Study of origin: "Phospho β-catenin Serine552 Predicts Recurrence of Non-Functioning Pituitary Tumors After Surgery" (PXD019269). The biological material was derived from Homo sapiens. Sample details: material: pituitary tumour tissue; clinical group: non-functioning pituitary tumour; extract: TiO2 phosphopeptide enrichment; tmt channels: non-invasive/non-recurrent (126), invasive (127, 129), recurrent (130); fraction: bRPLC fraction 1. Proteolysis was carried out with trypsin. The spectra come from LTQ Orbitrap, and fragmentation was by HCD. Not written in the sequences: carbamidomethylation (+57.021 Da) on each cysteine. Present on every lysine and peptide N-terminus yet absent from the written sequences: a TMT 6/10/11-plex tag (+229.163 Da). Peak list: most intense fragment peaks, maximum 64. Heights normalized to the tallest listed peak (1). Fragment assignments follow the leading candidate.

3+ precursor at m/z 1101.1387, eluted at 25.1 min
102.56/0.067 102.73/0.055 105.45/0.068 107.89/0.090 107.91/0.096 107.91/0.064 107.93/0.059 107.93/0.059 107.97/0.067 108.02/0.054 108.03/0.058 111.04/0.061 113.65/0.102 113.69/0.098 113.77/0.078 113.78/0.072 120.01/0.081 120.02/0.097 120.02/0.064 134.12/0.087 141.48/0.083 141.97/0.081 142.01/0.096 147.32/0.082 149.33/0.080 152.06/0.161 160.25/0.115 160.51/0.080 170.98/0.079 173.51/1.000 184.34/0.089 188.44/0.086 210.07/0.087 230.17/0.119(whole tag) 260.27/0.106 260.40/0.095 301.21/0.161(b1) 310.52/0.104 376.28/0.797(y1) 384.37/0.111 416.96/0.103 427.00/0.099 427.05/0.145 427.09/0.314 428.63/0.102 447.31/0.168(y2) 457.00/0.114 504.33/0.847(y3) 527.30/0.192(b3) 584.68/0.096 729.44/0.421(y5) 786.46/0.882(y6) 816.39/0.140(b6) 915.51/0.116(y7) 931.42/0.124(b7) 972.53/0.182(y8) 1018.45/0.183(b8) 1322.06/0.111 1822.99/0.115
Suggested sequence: APESSDDSEDSSDSSSGSEEDGEGPQGAK, 90%
Formula: C123[13C]8H203N33[15N]2O64
Theoretical neutral mass: 3300.3915 Da
Share of listed intensity explained: 45%
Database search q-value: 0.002
From protein: Treacle protein (TCOF1, Q13428)
Position in protein: 1139-1167
Precursor neutral mass: 3300.394 Da
Order not shown by the fragments: P2-E3, S4-D6, E9-D21, P25-Q26